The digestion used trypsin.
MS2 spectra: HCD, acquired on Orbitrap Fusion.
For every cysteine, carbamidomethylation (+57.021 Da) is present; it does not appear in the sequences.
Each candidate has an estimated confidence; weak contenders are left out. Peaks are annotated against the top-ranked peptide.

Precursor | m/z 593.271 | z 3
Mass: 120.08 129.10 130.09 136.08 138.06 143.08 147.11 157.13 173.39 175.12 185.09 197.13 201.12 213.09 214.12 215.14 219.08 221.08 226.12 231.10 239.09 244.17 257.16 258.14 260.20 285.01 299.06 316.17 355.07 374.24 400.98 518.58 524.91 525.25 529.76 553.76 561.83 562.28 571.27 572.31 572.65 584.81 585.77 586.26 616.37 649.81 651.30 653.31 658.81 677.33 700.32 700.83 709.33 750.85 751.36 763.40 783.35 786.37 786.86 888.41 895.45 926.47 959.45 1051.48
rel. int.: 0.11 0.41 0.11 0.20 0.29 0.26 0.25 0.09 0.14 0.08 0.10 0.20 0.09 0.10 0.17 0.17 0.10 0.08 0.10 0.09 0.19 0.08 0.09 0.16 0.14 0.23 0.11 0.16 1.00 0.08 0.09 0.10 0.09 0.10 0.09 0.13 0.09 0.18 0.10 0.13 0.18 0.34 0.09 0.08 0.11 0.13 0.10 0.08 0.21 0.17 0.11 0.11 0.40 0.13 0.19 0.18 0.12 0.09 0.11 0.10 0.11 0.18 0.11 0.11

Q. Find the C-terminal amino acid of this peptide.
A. R, arginine.

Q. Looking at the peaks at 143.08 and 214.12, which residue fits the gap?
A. With a residue mass of 71.04, alanine (A) matches the gap of 71.04.

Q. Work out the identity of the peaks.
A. 175.12 is y1 +R; 751.36 is y6; 888.41 is y7 +H; 959.45 is y8 +A; 529.76 is y9^2 +V; 658.81 is y11^2 +EE; 709.33 is y12^2 +T; 143.08 is b2 +AA; 214.12 is b3 +A; 895.45 is y8-CH4SO; 585.77 is y10-NH3^2; 649.81 is y11-H2O^2; 677.33 is y12-CH4SO^2; 700.32 is y12-H2O^2; 700.83 is y12-H2O^2 13C

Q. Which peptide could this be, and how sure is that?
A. AAAM(ox)TEEVAHTM(ox)WAAR [0.99]